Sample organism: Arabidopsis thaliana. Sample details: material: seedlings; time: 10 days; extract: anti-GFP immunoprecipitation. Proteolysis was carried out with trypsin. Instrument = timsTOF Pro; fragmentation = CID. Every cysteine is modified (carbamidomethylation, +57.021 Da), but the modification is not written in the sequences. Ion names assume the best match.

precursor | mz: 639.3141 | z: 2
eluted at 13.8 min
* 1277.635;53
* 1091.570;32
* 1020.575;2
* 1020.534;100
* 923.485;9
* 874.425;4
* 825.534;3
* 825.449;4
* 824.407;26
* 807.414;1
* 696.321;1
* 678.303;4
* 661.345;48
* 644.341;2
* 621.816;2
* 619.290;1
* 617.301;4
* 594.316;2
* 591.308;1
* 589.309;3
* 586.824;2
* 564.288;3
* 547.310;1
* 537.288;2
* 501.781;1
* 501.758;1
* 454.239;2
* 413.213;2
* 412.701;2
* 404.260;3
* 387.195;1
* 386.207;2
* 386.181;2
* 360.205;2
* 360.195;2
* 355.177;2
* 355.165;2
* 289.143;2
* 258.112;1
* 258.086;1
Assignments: y3 at 404.260, y4 at 564.288, y5 at 661.345, y6 at 824.407, y7 at 923.485, y8 at 1020.534, y9 at 1091.570, b3 at 258.112, b4 at 355.165, b5 at 454.239, b6 at 617.301, y9-H2O^2 at 537.288, a6 at 589.309, p at 1277.635, int(PVY) at 360.195
Ranked matches:
* GEAPVYPCKEK - 99%
PTMs: only the fixed ones | Chemical formula: C56H88N14O18S | Theoretical neutral mass: 1276.6122 Da | Explained intensity: 85% | Backbone bonds with an ion: 7 of 10 | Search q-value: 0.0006 | Neutral mass: 1276.614 Da | Order taken from the database: G1-E2, K9-K11